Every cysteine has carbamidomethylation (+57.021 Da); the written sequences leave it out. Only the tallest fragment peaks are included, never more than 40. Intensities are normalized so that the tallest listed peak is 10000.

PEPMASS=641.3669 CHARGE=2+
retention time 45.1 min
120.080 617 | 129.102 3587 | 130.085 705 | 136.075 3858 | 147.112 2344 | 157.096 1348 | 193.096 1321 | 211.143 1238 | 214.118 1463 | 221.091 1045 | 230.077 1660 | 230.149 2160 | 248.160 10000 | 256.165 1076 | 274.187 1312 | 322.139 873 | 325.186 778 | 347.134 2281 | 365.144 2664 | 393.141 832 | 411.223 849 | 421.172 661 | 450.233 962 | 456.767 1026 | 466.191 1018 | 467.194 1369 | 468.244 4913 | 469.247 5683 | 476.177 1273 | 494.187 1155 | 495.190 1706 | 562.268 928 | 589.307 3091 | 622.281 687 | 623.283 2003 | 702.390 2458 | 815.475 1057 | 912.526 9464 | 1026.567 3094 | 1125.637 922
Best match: GVVNPLIWEVR - 99%
Formula: C60H96N16O15
Theoretical neutral mass: 1280.7241 Da
Backbone bonds with an ion: 7 of 10
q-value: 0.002
Species: Flavobacterium johnsoniae
Annotation: a2 (129.102), b2 (157.096), b3 (256.165), y2 (274.187), int(NPL) (325.186), b5-NH3 (450.233), y7^2 (456.767), y4 (589.307), y5 (702.390), y6 (815.475), y7 (912.526), y8 (1026.567), y9 (1125.637)

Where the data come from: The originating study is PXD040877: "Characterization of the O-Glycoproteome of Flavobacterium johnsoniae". The sample material stems from Flavobacterium johnsoniae UW101. The sample: strain: UW101; extract: SDS-PAGE gel bands, trypsin digest. The enzyme used for digestion was trypsin. Recorded on Orbitrap Fusion Lumos.